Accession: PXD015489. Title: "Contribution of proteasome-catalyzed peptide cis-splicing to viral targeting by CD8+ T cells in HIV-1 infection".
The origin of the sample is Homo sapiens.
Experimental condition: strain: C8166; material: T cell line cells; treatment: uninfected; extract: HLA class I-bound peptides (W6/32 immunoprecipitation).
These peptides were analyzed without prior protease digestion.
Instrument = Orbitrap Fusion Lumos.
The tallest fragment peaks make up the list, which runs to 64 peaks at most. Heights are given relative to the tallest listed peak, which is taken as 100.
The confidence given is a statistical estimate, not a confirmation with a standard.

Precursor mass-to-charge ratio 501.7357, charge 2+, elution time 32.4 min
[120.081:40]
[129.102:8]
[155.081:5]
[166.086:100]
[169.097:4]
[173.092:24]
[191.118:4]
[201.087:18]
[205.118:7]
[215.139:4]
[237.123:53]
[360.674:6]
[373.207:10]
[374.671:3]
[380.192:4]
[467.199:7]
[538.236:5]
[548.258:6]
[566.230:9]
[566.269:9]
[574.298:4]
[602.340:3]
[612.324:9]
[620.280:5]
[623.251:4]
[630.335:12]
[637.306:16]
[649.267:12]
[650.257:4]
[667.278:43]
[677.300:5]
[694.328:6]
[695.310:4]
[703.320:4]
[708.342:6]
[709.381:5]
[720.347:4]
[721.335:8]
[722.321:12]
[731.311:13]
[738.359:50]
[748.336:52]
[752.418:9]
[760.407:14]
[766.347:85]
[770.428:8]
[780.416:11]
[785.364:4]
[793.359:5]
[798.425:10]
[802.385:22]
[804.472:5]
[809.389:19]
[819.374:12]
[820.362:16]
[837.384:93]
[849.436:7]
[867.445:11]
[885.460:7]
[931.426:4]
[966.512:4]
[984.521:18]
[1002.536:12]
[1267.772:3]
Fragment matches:
y1 +F 166.09
y2 +A 237.12
y5 +HTV 574.30
y7 +NN 802.39
y8 +E 931.43
b2 +AE 201.09
b5 +NNH 566.23
b6 +T 667.28
b7 +V 766.35
b8 +A 837.38
y7-NH3 785.36
b6-H2O 649.27
b6-NH3 650.26
b7-H2O 748.34
b7-H2O++ 374.67
b8-H2O 819.37
b8-NH3 820.36
a2 173.09
a5 538.24
a8 809.39
int. NNHT 467.20
imm. F 120.08
Rank 1: AENNHTVAF
Match confidence: confident
Modified residues: none
Error: +0.2 ppm
Bonds covered: 7 of 8
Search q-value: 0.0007
Source protein: Plexin-B2 (PLXNB2, O15031)
Position in protein: 399-407
Neutral mass: 1001.457 Da
Order taken from the database: none